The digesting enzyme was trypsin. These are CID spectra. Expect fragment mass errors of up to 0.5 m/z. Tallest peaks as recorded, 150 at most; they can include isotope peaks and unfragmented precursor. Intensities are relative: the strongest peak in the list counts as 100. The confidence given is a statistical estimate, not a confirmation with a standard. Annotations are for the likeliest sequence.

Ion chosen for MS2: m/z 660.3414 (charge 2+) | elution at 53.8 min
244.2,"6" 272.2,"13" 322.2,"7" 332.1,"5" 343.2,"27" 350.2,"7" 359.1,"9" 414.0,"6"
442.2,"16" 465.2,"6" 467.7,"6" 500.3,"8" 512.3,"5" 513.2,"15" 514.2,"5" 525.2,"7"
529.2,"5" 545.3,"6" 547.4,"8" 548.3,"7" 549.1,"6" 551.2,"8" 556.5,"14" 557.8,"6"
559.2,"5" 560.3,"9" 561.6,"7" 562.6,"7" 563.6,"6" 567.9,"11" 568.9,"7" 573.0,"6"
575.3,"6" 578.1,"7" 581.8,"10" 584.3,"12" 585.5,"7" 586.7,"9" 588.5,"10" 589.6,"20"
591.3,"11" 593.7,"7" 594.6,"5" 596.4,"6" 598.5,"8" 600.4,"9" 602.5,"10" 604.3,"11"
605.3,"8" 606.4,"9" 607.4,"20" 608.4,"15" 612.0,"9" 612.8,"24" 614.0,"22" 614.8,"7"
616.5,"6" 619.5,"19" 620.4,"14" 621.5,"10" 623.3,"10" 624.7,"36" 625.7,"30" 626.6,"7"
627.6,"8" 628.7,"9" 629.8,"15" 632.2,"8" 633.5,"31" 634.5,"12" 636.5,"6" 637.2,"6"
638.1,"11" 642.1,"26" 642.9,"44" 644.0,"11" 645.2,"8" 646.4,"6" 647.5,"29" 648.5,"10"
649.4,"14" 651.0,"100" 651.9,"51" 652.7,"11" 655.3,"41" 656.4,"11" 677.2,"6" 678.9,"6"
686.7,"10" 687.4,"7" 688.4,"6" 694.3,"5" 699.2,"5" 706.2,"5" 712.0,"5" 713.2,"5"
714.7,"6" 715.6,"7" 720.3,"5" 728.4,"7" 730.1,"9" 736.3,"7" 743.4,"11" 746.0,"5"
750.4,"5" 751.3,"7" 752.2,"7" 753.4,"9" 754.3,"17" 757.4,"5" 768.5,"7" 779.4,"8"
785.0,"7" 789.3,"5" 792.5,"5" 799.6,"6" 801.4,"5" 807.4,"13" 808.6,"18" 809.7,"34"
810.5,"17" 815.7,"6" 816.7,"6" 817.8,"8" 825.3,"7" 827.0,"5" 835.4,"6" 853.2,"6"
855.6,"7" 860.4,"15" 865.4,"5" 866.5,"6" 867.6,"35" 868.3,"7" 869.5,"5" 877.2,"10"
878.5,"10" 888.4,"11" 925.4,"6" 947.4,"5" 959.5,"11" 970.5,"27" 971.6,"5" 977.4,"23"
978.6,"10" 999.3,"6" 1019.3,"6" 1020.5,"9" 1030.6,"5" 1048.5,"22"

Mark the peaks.
272.2 y2 +PR, 343.2 y3 +A, 442.2 y4 +V, 513.2 y5 +A, 584.3 y6 +A, 655.3 y7 +A, 754.3 y8 +V, 855.6 y9 +T, 970.5 y10 +D, 465.2 b3 +WYD, 736.3 b6 +TVA, 807.4 b7 +A, 977.4 b9 +AV, 1048.5 b10 +A, 332.1 b2-H2O, 789.3 b7-H2O, 860.4 b8-H2O, 959.5 b9-H2O, 322.2 a2, 651.0 parent-H2O^2+, 514.2 y5 iso1, 656.4 y7 iso1, 971.6 y10 iso1, 978.6 b9 iso1

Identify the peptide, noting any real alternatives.
#1 WYDTVAAAVAPR: high

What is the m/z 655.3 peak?
Peak m/z 655.3 -> y7: the last 7 residues (AAAVAPR), charge 1+.

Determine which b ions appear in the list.
b3, b6, b7, b9 and b10.